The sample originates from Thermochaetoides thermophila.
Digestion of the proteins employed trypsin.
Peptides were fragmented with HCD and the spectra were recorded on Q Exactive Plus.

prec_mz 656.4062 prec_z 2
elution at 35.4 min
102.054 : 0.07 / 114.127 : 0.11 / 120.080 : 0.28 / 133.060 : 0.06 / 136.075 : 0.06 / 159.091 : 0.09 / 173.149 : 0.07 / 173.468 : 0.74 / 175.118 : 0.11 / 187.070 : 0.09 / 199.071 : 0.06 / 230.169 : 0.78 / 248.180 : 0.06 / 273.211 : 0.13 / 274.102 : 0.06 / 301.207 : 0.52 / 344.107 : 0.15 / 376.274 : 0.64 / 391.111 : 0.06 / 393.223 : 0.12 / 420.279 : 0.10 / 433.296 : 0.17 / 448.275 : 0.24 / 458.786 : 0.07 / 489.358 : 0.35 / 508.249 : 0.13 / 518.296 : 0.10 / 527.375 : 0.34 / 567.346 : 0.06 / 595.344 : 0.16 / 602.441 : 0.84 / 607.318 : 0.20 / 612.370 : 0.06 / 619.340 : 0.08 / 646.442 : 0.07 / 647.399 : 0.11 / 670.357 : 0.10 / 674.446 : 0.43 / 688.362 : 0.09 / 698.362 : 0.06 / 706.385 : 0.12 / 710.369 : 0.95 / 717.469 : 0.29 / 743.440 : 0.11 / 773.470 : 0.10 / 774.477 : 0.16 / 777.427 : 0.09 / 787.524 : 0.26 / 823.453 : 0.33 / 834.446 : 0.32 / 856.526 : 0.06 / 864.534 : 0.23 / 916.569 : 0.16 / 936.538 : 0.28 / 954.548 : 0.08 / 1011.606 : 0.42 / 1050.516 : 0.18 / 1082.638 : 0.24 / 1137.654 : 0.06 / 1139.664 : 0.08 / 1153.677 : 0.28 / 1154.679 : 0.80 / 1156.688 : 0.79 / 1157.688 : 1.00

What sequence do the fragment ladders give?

For the precursor at m/z 656.4062 in charge state 2+, the neutral mass is 1310.798 Da.

y ions: C-terminus first, starting mass water plus a proton (19.018):
y1 376.274: +357.256 = K(+229.16)
y2 489.358: +113.084 = L/I
y3 602.441: +113.083 = L/I
y4 717.469: +115.028 = D
y5 864.534: +147.065 = F
y6 1011.606: +147.072 = F
From the end of the y ladder to the whole peptide (MH+): 300.20 = A with the terminal +229.16

b series, N-terminal residue first, counted from a proton (1.007):
b1 301.207: +300.200 = A with the terminal +229.16
b2 448.275: +147.068 = F
b3 595.344: +147.069 = F
b4 710.369: +115.025 = D
b5 823.453: +113.084 = L/I
b6 936.538: +113.085 = L/I
Beyond the last b ion, up to the whole peptide (MH+, less water): 357.26 = K(+229.16)

Answer: the peptide is [TMT6plex]-AFFDLLK[TMT6plex], with calculated mass 1310.800 Da. The ladders do not distinguish L from I.

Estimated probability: 0.99
Fragment matches:
376.27,y1
489.36,y2
602.44,y3
717.47,y4
864.53,y5
1011.61,y6
301.21,b1
448.28,b2
595.34,b3
710.37,b4
823.45,b5
936.54,b6
273.21,a1
420.28,a2
567.35,a3
647.40,parent-H2O++
120.08,Imm-F
230.17,intact tag